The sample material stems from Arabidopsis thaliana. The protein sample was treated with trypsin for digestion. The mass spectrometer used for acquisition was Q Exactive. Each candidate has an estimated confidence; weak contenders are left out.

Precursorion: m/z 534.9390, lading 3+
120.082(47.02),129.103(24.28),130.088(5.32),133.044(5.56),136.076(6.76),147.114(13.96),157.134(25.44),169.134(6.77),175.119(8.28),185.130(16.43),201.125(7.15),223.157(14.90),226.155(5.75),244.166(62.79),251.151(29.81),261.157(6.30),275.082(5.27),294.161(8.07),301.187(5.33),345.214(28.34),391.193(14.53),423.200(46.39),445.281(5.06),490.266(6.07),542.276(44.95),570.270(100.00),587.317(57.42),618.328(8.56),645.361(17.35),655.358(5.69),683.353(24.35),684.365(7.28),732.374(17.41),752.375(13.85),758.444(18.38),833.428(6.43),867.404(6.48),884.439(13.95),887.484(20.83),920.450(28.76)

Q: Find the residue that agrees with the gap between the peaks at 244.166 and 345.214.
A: The separation is 101.048, consistent with threonine (T) at residue mass 101.048.

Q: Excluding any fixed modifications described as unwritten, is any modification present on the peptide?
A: Yes. Mods: carbamidomethylation on C10.

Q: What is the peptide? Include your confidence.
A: HLGDFLSTNC[Carbamidomethyl]ITPK
Estimated probability: 99%
Close rivals: none found

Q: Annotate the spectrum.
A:
- imm F, 120.08
- y1-H2O, 129.10
- y1-NH3, 130.09
- imm C(cam), 133.04
- y1, 147.11
- int LS, 201.13
- a2, 223.16
- y2-H2O, 226.16
- y2, 244.17
- b2, 251.15
- int NC[Carbamidomethyl], 275.08
- y3, 345.21
- b4, 423.20
- a5, 542.28
- b5, 570.27
- y5, 618.33
- a6, 655.36
- b6, 683.35
- y6, 732.37
- b7-H2O, 752.38
- y7, 833.43
- y8, 920.45

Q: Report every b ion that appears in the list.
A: b2, b4, b5 and b6.